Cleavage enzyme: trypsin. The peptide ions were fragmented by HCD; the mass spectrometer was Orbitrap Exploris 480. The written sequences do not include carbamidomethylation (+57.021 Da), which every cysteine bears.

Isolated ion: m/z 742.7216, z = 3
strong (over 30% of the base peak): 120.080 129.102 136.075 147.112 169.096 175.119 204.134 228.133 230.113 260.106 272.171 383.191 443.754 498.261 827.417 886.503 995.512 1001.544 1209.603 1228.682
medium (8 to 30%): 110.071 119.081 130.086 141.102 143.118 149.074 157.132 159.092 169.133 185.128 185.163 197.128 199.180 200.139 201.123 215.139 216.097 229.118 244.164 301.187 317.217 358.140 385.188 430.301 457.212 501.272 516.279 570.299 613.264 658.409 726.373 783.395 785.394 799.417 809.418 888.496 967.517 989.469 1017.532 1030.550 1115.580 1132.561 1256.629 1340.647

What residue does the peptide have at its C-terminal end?
K, that is, lysine.

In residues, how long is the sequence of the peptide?
Its length is 20 residues.

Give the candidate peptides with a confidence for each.
LTRPEETPAVDMPMEVLLGK [very strong]

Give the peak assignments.
mz,ion
827.417,b7
129.102,y1-H2O
1209.603,b11
886.503,y8
995.512,b9
383.191,internal PAVD
443.754,y8^2
204.134,y2
147.112,y1
498.261,b9^2
358.140,internal PME
726.373,b6
809.418,b7-H2O
1132.561,y10
317.217,y3
457.212,internal PMEV
215.139,b2
967.517,a9
1017.532,y9
130.086,y1-NH3
1340.647,b12
197.128,b2-H2O
430.301,y4
658.409,y6